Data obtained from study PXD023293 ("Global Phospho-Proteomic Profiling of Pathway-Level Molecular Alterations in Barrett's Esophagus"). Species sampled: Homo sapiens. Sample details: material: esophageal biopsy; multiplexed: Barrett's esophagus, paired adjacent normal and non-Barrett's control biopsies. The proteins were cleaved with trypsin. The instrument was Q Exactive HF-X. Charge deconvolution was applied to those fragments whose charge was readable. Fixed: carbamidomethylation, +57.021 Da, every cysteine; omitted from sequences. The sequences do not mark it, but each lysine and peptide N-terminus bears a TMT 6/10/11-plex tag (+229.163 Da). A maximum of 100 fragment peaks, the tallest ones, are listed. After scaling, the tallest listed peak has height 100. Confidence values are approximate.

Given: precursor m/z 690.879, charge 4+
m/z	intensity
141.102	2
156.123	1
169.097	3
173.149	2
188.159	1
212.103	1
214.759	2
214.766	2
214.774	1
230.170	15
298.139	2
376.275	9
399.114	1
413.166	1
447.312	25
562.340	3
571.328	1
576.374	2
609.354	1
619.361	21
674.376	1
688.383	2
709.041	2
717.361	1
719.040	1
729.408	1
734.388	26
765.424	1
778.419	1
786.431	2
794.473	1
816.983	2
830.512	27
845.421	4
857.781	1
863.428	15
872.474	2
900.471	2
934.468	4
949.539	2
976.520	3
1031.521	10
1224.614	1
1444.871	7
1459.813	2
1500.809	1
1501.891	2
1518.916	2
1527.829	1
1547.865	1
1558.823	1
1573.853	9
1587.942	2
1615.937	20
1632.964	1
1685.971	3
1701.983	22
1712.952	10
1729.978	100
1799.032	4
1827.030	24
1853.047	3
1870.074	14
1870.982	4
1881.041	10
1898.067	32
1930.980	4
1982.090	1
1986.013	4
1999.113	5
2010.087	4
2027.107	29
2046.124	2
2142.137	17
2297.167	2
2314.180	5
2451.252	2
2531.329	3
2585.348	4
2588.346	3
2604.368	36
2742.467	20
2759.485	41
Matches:
1) GKADAGKEGNNPAEN[Deamidated]GDAK [99%]
Modifications: deamidation on N15
Monoisotopic mass: 2759.4861 Da
Matched intensity: 72%
Precursor neutral mass: 2759.487 Da
Order not fixed by the main ion series: G1-D4, A5-E8
Annotation:
376.275,y1
447.312,y2
562.340,y3
619.361,y4
734.388,y5
863.428,y6
934.468,y7
1031.521,y8
1930.980,y15
830.512,b4
1444.871,b8
1501.891,b9
1615.937,b10
1729.978,b11
1827.030,b12
1898.067,b13
949.539,b13++
2027.107,b14
2142.137,b15
2314.180,b17
717.361,y5-NH3
845.421,y6-H2O
1712.952,b11-NH3
1881.041,b13-NH3
2010.087,b14-NH3
2297.167,b17-NH3
1587.942,a10
1701.983,a11
1799.032,a12
1870.074,a13
1999.113,a14
141.102,PA-CO internal
169.097,PA internal
212.103,NP internal
298.139,PAE internal
413.166,PAEN[Deamidated] internal
230.170,tag ion